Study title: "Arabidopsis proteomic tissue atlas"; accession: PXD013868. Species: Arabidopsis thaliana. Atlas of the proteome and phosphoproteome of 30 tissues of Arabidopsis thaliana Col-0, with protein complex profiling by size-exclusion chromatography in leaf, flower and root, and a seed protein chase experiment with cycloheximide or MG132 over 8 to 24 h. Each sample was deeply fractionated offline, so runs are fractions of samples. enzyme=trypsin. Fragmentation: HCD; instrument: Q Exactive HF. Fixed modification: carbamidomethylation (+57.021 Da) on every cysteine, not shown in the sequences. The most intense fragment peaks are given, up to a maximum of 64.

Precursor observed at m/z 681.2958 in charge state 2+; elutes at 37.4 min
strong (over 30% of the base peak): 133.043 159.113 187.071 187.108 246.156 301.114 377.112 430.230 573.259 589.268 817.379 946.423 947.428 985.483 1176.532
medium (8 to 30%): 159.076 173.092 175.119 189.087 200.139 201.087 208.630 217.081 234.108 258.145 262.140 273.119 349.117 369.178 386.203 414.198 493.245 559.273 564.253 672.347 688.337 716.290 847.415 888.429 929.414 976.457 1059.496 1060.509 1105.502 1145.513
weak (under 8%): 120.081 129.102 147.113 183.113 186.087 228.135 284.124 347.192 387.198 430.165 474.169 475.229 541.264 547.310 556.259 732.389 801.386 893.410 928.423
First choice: SECPSELEPADK
Confidence in the match: secure
Lower-ranked matches: n/a
Mods: only the fixed ones
Precursor mass error: -3.4 ppm
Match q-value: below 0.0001
Neutral mass: 1360.577 Da
Order not shown by the fragments: S1-E2, S5-L7, P9-A10
Labelled peaks: y9 985.48, immonium C(cam) 133.04, y4 430.23, y10²⁺ 573.26, b3 377.11, b2 217.08, a2 189.09, y10 1145.51, y9²⁺ 493.25, y8 888.43, a3 349.12, y10-H2O²⁺ 564.25, y2 262.14, y5 559.27, PSELE internal 556.26, y5-H2O 541.26, y1 147.11, y1-H2O 129.10, b4 474.17, PAD internal 284.12
Probable second peptide in the scan: DANIEEVNNDAR [z=2] - y1 175.12, b2 187.07, y2 246.16, b3 301.11, b4 414.20, y4 475.23, y5 589.27, y6 688.34, y7 817.38, y8 946.42